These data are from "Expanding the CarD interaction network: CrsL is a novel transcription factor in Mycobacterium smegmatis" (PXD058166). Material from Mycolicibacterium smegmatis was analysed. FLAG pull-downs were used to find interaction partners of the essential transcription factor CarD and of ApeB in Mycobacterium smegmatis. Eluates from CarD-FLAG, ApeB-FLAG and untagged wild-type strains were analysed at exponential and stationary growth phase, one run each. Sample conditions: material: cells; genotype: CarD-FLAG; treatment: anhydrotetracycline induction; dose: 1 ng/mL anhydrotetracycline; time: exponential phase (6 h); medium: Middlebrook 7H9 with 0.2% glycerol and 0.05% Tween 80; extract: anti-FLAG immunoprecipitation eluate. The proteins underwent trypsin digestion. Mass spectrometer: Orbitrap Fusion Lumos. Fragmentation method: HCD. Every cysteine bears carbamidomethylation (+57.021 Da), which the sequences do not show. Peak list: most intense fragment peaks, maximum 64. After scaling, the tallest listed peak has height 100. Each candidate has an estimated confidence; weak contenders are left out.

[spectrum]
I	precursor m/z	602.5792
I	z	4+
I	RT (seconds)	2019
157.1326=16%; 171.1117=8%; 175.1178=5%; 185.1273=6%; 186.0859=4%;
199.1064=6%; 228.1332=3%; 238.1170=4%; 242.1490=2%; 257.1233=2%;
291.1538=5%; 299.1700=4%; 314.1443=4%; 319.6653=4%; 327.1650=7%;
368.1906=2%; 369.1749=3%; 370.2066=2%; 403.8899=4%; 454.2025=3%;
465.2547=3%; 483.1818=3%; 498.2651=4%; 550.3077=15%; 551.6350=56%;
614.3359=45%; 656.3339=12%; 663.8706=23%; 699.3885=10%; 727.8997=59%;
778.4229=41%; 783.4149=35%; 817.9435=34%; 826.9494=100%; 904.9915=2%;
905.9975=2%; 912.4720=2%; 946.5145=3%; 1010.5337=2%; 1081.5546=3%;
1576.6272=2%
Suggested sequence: ALGQQTGVPTGAVQAVTFHAAARR (secure)
Chemical formula: C104H171N35O31; Calculated monoisotopic mass: 2406.2880 Da; Matched intensity: 87%; Bond coverage: 15 of 23; Order not shown by the fragments: A1-L2, A15-V16, T17-R23
Fragment ions:
mz,ion
157.1326,a2
171.1117,internal LG
175.1178,y1
185.1273,b2
186.0859,internal GQ
199.1064,internal PT
228.1332,internal VQ
242.1490,b3
257.1233,internal QQ
299.1700,internal LGQ
314.1443,internal GQQ
327.1650,internal PTGA
370.2066,b4
465.2547,y8^2+
498.2651,b5
550.3077,y10^2+
551.6350,y16^3+
614.3359,y11^2+
656.3339,b7
663.8706,y12^2+
699.3885,y13^2+
727.8997,y14^2+
778.4229,y15^2+
817.9435,y16-H2O^2+
826.9494,y16^2+
904.9915,y18^2+
912.4720,y8-NH3
946.5145,y19-H2O^2+
1081.5546,b12